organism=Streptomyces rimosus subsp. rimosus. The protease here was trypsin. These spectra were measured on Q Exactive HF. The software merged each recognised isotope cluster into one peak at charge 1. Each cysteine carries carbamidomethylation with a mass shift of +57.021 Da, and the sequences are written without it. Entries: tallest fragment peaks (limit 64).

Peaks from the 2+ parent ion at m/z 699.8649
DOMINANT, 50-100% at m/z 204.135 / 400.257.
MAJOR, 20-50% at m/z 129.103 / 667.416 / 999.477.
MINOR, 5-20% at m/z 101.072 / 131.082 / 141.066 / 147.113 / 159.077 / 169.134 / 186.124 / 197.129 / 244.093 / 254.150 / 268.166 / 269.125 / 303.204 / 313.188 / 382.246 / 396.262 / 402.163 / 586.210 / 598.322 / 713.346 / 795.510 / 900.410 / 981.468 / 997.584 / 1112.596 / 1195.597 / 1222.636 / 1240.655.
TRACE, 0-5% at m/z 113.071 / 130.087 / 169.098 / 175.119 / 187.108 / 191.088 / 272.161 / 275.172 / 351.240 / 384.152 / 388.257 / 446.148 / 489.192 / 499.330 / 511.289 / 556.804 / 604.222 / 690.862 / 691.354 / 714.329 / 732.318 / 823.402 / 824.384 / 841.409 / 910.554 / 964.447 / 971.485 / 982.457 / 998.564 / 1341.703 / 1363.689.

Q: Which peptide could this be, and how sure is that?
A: GTQDSDKPAVPVGK
Match probability: 99%

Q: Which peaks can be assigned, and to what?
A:
- imm(Q), 101.072
- y1-H2O, 129.103
- y1-NH3, 130.087
- a2, 131.082
- b2-H2O, 141.066
- y1, 147.113
- b2, 159.077
- internal PA, 169.098
- internal VP-CO, 169.134
- y2-H2O, 186.124
- y2-NH3, 187.108
- internal VP, 197.129
- y2, 204.135
- internal QD, 244.093
- internal PVG, 254.150
- internal PAV, 268.166
- b3-H2O, 269.125
- y3, 303.204
- y4-H2O, 382.246
- b4-H2O, 384.152
- internal KPAV, 396.262
- y4, 400.257
- b4, 402.163
- b5, 489.192
- y5, 499.330
- y11++, 556.804
- b6-H2O, 586.210
- b6, 604.222
- y7, 667.416
- precursor-H2O++, 690.862
- precursor-NH3++, 691.354
- b7, 732.318
- y8, 795.510
- b9, 900.410
- a10, 971.485
- b10-H2O, 981.468
- b10-NH3, 982.457
- b10, 999.477
- y11, 1112.596
- b12, 1195.597
- y12-H2O, 1222.636
- y12, 1240.655
- y13, 1341.703

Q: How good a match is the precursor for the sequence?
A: The m/z calculates to 699.8648, so the error is +0.1 ppm.